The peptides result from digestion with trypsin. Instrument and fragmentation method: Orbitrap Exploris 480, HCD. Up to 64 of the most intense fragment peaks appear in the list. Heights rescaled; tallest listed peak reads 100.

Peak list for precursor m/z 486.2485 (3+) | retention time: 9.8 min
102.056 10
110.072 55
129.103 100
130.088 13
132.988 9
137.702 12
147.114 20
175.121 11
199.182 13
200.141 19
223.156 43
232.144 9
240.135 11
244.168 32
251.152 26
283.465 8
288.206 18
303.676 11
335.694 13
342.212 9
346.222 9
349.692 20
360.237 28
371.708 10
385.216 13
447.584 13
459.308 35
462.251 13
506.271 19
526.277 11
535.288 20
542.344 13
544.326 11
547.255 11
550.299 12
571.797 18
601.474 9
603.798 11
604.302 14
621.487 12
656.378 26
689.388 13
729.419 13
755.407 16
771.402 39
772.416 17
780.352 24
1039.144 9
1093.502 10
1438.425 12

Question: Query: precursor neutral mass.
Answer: Neutral mass: 1455.724 Da; formula: (m/z − 1.00728) × 3.

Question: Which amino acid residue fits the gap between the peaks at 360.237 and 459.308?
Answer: A gap of 99.071 fits valine (V), residue mass 99.068.

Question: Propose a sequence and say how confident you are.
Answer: HILGEDDAM[Oxidation]VGRK (confidence 0.99)

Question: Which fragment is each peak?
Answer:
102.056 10 E immonium
110.072 55 H immonium
129.103 100 y1-H2O
130.088 13 y1-NH3
132.988 9 unassigned
137.702 12 unassigned
147.114 20 y1
175.121 11 unassigned
199.182 13 unassigned
200.141 19 unassigned
223.156 43 a2
232.144 9 unassigned
240.135 11 unassigned
244.168 32 unassigned
251.152 26 b2
283.465 8 unassigned
288.206 18 unassigned
303.676 11 y5 2+
335.694 13 unassigned
342.212 9 unassigned
346.222 9 b3-H2O
349.692 20 unassigned
360.237 28 y3
371.708 10 unassigned
385.216 13 unassigned
447.584 13 unassigned
459.308 35 y4
462.251 13 unassigned
506.271 19 unassigned
526.277 11 unassigned
535.288 20 unassigned
542.344 13 y5-CH4SO
544.326 11 unassigned
547.255 11 y10 2+
550.299 12 b5
571.797 18 y11-CH4SO 2+
601.474 9 unassigned
603.798 11 y11 2+
604.302 14 y11 2+ 13C
621.487 12 unassigned
656.378 26 unassigned
689.388 13 unassigned
729.419 13 unassigned
755.407 16 unassigned
771.402 39 unassigned
772.416 17 unassigned
780.352 24 b7
1039.144 9 unassigned
1093.502 10 y10
1438.425 12 unassigned

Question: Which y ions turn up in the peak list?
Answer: y1, y3, y4, y5, y10 and y11.

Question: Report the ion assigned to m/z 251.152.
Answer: The annotation at m/z 251.152 is b2, which stands for the first 2 residues (HI), charge 1+.

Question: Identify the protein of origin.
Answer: Triosephosphate isomerase (tpiA, A0A4P6HK28, Solidesulfovibrio carbinolicus), residues 102 to 114.